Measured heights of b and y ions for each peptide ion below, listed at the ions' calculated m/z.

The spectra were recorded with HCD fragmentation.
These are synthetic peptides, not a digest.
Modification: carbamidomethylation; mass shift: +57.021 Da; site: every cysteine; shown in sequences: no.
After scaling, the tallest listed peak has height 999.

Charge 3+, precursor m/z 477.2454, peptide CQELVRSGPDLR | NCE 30
175.119 = 106 (y1)
250.645 = 28 (y4(2+))
288.203 = 999 (y2)
289.096 = 118 (b2)
393.700 = 7 (b6(2+))
400.722 = 100 (y7(2+))
403.230 = 8 (y3)
418.139 = 66 (b3)
450.257 = 208 (y8(2+))
465.727 = 7 (b8(2+))
500.283 = 38 (y4)
506.799 = 260 (y9(2+))
514.253 = 8 (b9(2+))
531.223 = 24 (b4)
557.304 = 45 (y5)
571.320 = 635 (y10(2+))
635.349 = 195 (y11(2+))
644.336 = 48 (y6)

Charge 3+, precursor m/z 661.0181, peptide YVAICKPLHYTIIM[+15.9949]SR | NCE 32
175.119 = 116 (y1)
262.151 = 50 (y2)
263.139 = 999 (b2)
334.176 = 520 (b3)
409.186 = 72 (y3)
447.260 = 30 (b4)
450.236 = 10 (y7(2+))
518.766 = 209 (y8(2+))
522.270 = 147 (y4)
541.794 = 29 (b9(2+))
575.308 = 36 (y9(2+))
623.326 = 13 (b10(2+))
623.834 = 317 (y10(2+))
635.354 = 152 (y5)
673.850 = 18 (b11(2+))
687.882 = 241 (y11(2+))
730.392 = 10 (b12(2+))
736.402 = 497 (y6)
767.897 = 441 (y12(2+))
824.439 = 281 (y13(2+))
859.958 = 793 (y14(2+))
860.452 = 795 (b14(2+))
899.466 = 342 (y7)
909.492 = 83 (y15(2+))
945.523 = 19 (b8)
1036.524 = 124 (y8)
1082.582 = 24 (b9)
1149.609 = 35 (y9)
1246.661 = 435 (y10)
1374.756 = 27 (y11)
1534.787 = 9 (y12)

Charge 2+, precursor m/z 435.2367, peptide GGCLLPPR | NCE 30
115.050 = 32 (b2)
175.119 = 279 (y1)
272.172 = 82 (y2)
275.081 = 412 (b3)
369.224 = 999 (y3)
378.215 = 7 (y6(2+))
388.165 = 108 (b4)
482.309 = 517 (y4)
501.249 = 18 (b5)
595.393 = 372 (y5)